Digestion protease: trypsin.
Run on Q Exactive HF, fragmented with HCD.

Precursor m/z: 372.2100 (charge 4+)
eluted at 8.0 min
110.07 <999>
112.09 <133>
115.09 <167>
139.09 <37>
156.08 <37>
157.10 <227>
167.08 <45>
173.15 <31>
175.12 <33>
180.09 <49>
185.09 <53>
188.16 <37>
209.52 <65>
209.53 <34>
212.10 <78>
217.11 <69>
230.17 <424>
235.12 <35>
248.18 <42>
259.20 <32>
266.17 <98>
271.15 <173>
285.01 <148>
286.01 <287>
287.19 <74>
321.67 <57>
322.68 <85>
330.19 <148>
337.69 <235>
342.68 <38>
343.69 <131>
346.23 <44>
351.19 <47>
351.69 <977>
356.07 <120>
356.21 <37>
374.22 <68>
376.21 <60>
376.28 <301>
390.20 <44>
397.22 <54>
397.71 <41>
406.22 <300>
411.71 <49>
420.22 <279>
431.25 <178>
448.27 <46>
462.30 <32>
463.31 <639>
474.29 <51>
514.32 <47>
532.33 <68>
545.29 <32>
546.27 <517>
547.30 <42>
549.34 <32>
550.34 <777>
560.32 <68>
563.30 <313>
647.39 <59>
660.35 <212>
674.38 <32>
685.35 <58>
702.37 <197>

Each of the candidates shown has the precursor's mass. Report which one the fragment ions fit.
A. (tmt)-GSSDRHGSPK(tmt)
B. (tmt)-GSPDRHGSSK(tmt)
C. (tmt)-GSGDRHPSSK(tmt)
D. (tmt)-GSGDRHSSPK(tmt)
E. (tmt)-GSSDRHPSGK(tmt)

C: (tmt)-GSGDRHPSSK(tmt). A count of matched b and y ions gives 3 for A, 5 for B, 11 for C, 9 for D and 3 for E.

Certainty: firm
Peak annotations:
m/z 110.07: Imm-H
m/z 112.09: Imm-R-NH3
m/z 157.10: internal-PS-CO
m/z 167.08: internal-PS-H2O
m/z 185.09: internal-PS
m/z 230.17: tag ion
m/z 235.12: internal-HP
m/z 259.20: a1+
m/z 287.19: b1+
m/z 342.68: b5-H2O++
m/z 346.23: a2+
m/z 351.69: b5++
m/z 356.21: b2-H2O+
m/z 374.22: b2+
m/z 376.28: y1+
m/z 411.71: b6-NH3++
m/z 420.22: b6++
m/z 431.25: b3+
m/z 463.31: y2+
m/z 532.33: y3-H2O+
m/z 546.27: b4+
m/z 550.34: y3+
m/z 647.39: y4+
m/z 674.38: a5+
m/z 685.35: b5-NH3+
m/z 702.37: b5+